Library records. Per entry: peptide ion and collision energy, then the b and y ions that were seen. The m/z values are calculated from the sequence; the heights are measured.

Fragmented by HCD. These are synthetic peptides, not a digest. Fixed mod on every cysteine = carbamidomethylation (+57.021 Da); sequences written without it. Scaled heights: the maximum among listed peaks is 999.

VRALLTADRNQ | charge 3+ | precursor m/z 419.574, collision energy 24
147.076  32 "y1", 220.653  34 "b4^2", 256.177  20 "b2", 261.119  7 "y2", 266.627  7 "y4^2", 277.195  51 "b5^2"
302.146  81 "y5^2", 327.214  52 "b3", 327.719  250 "b6^2", 352.670  176 "y6^2", 363.237  16 "b7^2", 409.212  10 "y7^2"
417.220  116 "y3", 440.298  940 "b4", 498.801  43 "b9^2", 532.247  686 "y4", 553.382  999 "b5", 555.823  180 "b10^2"
579.323  8 "y10^2", 603.284  849 "y5", 654.430  196 "b6", 704.332  420 "y6", 725.467  13 "b7", 817.416  12 "y7"

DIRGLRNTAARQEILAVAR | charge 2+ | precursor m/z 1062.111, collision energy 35
175.119  999 "y1", 246.156  203 "y2", 345.224  148 "y3", 385.219  227 "b3", 416.262  190 "y4", 442.241  46 "b4"
529.346  144 "y5", 555.325  71 "b5", 642.430  305 "y6", 711.426  204 "b6", 771.472  117 "y7", 825.469  87 "b7"
899.531  123 "y8"

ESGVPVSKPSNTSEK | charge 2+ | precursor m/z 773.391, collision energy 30
147.113  45 "y1", 217.082  51 "b2", 274.103  284 "b3", 363.187  17 "y3", 373.172  128 "b4", 470.225  17 "b5"
489.249  34 "y9^2", 538.783  17 "y10^2", 569.293  18 "b6", 587.309  999 "y11^2", 636.843  19 "y12^2", 665.354  32 "y13^2"
708.870  45 "y14^2", 762.363  326 "y7", 890.458  54 "y8", 977.490  211 "y9", 1076.558  61 "y10", 1173.611  984 "y11"
1329.701  10 "y13"